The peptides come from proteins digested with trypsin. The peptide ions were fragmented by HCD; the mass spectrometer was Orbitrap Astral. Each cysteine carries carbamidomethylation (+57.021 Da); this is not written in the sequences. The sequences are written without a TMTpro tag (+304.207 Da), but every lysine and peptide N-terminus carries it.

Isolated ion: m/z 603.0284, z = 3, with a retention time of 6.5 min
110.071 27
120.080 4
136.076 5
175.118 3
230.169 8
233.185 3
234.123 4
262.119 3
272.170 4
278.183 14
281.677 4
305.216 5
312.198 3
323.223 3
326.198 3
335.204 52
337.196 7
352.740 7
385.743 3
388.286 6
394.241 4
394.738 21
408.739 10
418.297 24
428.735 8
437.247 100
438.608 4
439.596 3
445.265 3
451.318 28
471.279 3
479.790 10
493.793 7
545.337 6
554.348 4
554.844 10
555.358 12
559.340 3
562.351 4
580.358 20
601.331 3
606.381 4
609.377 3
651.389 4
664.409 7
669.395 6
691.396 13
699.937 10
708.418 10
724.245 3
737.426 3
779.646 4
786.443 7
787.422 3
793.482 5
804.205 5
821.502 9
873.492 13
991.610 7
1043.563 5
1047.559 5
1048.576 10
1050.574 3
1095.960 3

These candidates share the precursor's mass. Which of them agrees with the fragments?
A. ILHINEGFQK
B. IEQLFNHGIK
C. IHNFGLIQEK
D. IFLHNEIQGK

C. In terms of matched b and y ions, the counts are 2 for A, 2 for B, 14 for C and 2 for D.

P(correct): 99%
Fragment assignments:
y1 +K 451.318
y2 +E 580.358
y3 +Q 708.418
y4 +I 821.502
y6 +GL 991.610
b1 +I 418.297
b2 +H 555.358
b2++ 278.183
b3 +N 669.395
b3++ 335.204
b4++ +F 408.739
b5 +G 873.492
b5++ 437.247
b6++ +L 493.793
y2-H2O 562.351
y2-H2O++ 281.677
y3-NH3 691.396
b3-H2O 651.389
b3-H2O++ 326.198
b5-NH3++ 428.735
int NF-CO 234.123
int NF 262.119
Imm-H 110.071
Imm-F 120.080
tag ion 305.216